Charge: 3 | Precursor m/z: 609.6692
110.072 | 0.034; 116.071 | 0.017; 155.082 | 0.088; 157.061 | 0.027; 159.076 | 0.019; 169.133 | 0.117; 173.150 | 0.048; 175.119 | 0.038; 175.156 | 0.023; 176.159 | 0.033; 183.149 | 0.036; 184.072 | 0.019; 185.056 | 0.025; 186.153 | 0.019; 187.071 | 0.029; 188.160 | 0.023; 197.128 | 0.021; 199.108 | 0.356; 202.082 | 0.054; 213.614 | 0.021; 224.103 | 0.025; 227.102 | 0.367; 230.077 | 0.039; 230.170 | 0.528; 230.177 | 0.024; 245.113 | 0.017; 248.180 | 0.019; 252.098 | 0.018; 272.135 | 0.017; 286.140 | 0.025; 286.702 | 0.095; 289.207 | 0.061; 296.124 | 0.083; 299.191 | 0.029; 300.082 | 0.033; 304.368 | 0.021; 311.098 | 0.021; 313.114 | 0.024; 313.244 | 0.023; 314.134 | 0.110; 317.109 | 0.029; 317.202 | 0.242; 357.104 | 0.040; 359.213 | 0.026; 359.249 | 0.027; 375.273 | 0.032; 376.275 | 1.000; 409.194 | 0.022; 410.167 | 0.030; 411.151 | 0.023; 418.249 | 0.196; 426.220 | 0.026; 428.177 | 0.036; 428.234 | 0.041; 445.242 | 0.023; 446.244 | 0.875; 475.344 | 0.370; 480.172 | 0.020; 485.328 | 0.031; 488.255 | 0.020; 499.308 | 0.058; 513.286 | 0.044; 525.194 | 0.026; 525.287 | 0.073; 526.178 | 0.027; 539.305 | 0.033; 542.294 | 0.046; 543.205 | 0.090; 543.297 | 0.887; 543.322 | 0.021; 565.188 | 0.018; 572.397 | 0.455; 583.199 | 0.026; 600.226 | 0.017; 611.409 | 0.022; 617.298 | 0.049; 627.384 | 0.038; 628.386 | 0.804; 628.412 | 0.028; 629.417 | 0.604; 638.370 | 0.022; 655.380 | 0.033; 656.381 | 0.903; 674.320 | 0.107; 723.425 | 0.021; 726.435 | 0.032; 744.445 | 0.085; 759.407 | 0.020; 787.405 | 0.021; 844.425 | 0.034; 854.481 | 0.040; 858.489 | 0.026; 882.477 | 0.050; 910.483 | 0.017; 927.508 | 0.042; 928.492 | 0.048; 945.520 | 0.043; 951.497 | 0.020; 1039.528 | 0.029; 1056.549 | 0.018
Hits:
1. (+229.16)-SEPIPESNDGPVK(+229.16) (secure, 99%)
Chemical formula: C74[13C]8H133N17[15N]2O27; Mass error: +1.7 ppm; Bond coverage: 11 of 12; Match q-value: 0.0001; Species: Homo sapiens; Order not fixed by the main ion series: P5-E6
Fragment matches: 376.28: y1, 656.38: b4, 543.30: b3, 446.24: b2, 628.39: a4, 629.42: y4, 230.17: cleaved tag, 572.40: y3, 475.34: y2, 227.10: int(EP), 199.11: int(EP-28), 317.20: b1, 418.25: a2, 169.13: int(PV-28), 314.13: int(PES), 286.70: y3^2, 543.21: int(PESND), 155.08: int(GP), 744.45: y5, 296.12: int(PES-18), 525.29: b3-18, 289.21: a1, 202.08: int(SN), 882.48: b6, 928.49: y7-17, 945.52: y7, 927.51: y7-18, 428.23: b2-18, 854.48: a6, 230.08: int(ND), 428.18: int(PESN), 726.44: y5-18, 317.11: int(SND), 359.25: y1-17, 858.49: y6, 638.37: b4-18, 611.41: y4-18, 197.13: int(PV), 951.50: b7-18, 184.07: int(SN-18), 1056.55: y8-18, 600.23: int(PESNDG)

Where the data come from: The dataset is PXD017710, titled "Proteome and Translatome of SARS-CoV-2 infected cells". Source species: Homo sapiens. The sample: run type: fraction series; material: cells; fraction: 1. The protease used was trypsin. Spectra were acquired by HCD fragmentation; the instrument was Q Exactive HF.